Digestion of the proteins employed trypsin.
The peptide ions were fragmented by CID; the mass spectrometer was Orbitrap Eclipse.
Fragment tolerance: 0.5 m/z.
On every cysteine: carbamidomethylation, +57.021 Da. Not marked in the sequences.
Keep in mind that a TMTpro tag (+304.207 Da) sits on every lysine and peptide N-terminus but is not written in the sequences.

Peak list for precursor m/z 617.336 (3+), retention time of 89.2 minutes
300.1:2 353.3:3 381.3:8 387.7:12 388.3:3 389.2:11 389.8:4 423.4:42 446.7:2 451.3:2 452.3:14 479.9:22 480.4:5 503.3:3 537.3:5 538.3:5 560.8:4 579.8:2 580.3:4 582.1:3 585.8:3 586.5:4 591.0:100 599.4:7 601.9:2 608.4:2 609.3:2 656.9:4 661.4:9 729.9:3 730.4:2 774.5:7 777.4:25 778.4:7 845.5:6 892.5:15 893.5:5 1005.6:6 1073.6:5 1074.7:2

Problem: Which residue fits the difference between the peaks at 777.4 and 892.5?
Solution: Measured gap 115.1 versus residue mass 115.0: a match to aspartate (D).

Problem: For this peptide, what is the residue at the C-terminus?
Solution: Arginine, written R.

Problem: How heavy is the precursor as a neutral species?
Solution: 1848.986 Da, which is the difference m/z − 1.00728 multiplied by 3.

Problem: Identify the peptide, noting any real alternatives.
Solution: DGIALALDPAASEFR (confidence 0.99)

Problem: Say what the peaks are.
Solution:
ion	m/z
b5^2	387.7
y7^2	389.2
b6^2	423.4
y8^2	446.7
y3	451.3
b7^2	479.9
y9^2	503.3
b8^2	537.3
y5	609.3
b11^2	656.9
b4	661.4
b5	774.5
y7	777.4
y7 13C	778.4
b6	845.5
y8	892.5
y8 13C	893.5
y9	1005.6
b8	1073.6
b8 13C	1074.7

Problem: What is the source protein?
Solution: Enolase (eno, A0A291QCA6), residues 238 to 252.

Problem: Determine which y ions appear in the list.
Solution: y3, y5, y7, y8 and y9.

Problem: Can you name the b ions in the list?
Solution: b4, b5, b6, b7, b8 and b11.

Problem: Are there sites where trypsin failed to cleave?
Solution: None present.